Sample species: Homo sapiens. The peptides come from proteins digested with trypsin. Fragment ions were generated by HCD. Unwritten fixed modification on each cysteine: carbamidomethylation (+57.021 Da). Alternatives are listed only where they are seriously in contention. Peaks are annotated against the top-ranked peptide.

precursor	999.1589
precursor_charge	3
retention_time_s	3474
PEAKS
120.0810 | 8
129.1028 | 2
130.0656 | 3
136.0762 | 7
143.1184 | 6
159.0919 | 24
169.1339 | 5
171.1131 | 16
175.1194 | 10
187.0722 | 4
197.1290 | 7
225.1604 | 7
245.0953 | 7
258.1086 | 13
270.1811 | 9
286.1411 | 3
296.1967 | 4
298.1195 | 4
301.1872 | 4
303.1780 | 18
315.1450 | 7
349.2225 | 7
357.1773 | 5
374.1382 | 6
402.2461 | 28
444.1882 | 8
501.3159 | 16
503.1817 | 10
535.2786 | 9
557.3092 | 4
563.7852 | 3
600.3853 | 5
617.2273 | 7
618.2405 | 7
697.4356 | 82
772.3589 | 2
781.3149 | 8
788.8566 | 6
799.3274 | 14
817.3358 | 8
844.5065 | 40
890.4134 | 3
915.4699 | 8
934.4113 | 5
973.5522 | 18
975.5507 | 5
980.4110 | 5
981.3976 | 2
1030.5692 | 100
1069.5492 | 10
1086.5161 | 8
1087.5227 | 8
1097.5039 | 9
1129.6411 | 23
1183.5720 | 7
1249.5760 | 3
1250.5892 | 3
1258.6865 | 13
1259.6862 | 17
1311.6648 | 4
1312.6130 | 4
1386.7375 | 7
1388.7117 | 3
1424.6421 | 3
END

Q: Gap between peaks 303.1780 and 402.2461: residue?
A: The gap amounts to 99.0681; the matching residue is valine (V) at residue mass 99.0684.

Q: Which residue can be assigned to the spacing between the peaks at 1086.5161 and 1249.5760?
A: The match is tyrosine (Y): gap 163.0599, residue mass 163.0633.

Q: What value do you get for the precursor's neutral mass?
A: (m/z − 1.00728) × 3 = 2994.455 Da.

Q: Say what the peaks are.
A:
- 175.1194: y1 +R
- 303.1780: y2 +Q
- 402.2461: y3 +V
- 501.3159: y4 +V
- 600.3853: y5 +V
- 697.4356: y6 +P
- 349.2225: y6 2+
- 844.5065: y7 +F
- 973.5522: y8 +E
- 1030.5692: y9 +G
- 1129.6411: y10 +V
- 1258.6865: y11 +E
- 1386.7375: y12 +Q
- 171.1131: b2 +GL
- 270.1811: b3 +V
- 772.3589: b7
- 1086.5161: b10 +NSI
- 1249.5760: b11 +Y
- 143.1184: a2
- 169.1339: internal VP-CO
- 187.0722: internal GE
- 197.1290: internal VP
- 245.0953: internal PM[+15.9949]
- 258.1086: internal QE
- 286.1411: internal EVG
- 296.1967: internal PVV
- 315.1450: internal WQ
- 357.1773: internal QEV
- 374.1382: internal PM[+15.9949]E
- 444.1882: internal WQE
- 503.1817: internal PM[+15.9949]EE
- 617.2273: internal PM[+15.9949]EEN
- 120.0810: Imm-F
- 136.0762: Imm-Y
- 159.0919: Imm-W
- 1087.5227: b10 isotope
- 1250.5892: b11 isotope
- 1259.6862: y11 isotope

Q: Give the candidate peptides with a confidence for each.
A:
* GLVPM[+15.9949]EENSIYSSWQEVGEFPVVVQR - high

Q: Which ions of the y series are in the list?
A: y1, y2, y3, y4, y5, y6, y7, y8, y9, y10, y11 and y12.